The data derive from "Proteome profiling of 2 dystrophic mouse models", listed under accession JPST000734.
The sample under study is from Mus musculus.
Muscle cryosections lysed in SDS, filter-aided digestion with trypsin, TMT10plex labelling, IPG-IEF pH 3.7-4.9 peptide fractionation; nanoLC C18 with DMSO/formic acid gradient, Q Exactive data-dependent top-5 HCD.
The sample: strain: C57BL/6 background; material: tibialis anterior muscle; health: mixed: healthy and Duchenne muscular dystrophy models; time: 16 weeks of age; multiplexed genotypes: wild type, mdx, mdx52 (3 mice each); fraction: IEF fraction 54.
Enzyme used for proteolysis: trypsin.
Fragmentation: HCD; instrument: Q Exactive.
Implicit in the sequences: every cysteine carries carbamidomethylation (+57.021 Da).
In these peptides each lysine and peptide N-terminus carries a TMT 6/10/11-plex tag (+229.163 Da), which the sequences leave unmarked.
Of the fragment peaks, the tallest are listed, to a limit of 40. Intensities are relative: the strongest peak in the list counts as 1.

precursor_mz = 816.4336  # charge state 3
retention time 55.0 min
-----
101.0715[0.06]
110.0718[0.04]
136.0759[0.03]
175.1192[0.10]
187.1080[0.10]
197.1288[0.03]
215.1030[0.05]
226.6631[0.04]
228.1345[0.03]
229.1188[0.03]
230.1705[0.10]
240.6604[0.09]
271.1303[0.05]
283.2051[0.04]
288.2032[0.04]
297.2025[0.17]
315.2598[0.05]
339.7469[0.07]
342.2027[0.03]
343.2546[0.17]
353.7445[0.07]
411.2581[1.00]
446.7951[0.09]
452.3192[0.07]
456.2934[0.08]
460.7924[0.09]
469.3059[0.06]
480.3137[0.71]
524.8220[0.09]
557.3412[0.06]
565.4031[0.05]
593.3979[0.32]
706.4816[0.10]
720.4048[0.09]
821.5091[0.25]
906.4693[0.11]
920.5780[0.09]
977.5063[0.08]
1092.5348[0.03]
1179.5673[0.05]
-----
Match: unassigned
Measured neutral mass: 2446.279 Da